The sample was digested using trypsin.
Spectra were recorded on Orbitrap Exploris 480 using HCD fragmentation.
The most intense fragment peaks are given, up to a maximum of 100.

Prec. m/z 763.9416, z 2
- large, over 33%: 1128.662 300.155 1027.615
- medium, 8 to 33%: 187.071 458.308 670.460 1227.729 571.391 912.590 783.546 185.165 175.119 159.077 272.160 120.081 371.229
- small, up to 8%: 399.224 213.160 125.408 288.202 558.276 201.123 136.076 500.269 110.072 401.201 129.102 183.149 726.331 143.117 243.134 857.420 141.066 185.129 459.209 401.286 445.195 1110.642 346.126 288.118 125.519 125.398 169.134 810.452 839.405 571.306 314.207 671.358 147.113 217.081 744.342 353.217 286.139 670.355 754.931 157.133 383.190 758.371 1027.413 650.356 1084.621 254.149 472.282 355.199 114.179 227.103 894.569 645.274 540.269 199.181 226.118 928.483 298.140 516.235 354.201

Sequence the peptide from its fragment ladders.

Precursor: m/z 763.9416; charge: 2+; neutral mass: 1525.869 Da.

y-ion ladder, read starting at the C-terminus, from H2O plus a proton (19.018):
y1 175.119: +156.101 = R
y2 288.202: +113.083 = L/I
y3 401.286: +113.084 = L/I
y4 458.308: +57.022 = G
y5 571.391: +113.083 = L/I
y6 670.460: +99.069 = V
y7 783.546: +113.086 = L/I
y8 912.590: +129.044 = E
y9 1027.615: +115.025 = D
y10 1128.662: +101.047 = T
y11 1227.729: +99.067 = V
Gap from the last y ion to MH+: 299.15 = a gap that may be L/I + W (this step gives no order)

b series, N-terminal residue first, counted from a proton (1.007):
b ion 187.071: +186.064 = a gap that may be W, or A + D, or E + G (this step gives no order)
b ion 300.155: +113.084 = L/I
b ion 399.224: +99.069 = V
b ion 500.269: +101.045 = T
b ion 744.342: +244.073 = a gap that may be D + E, or M(+15.99) + P (this step gives no order)
b ion 857.420: +113.078 = L/I

Reading, N- to C-terminus: <gap 186.064>LVTDELVLGLLR (unresolved stretches are given as masses). L = Leu or Ile.

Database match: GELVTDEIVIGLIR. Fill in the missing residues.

186.064 Da is GE, whose residues add up to 186.064.
Its calculated mass is 1525.872 Da, and the precursor gives 1525.869.

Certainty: near certain
Peak assignments:
ion	m/z
y1	175.119
y2	288.202
y3	401.286
y4	458.308
y5	571.391
y6	670.460
y7	783.546
y8	912.590
y9	1027.615
y10	1128.662
y11	1227.729
b2	187.071
b3	300.155
b4	399.224
b5	500.269
b7	744.342
b8	857.420
y8-H2O	894.569
y10-H2O	1110.642
b7-H2O	726.331
a2	159.077
a3	272.160
a4	371.229
precursor-H2O(2+)	754.931
int(LV-CO)	185.165
int(VT)	201.123
int(LV)	213.160
int(TD)	217.081
int(EL)	243.134
int(LVT)	314.207
int(TDE)	346.126
int(VTDE)	445.195
int(TDEI)	459.209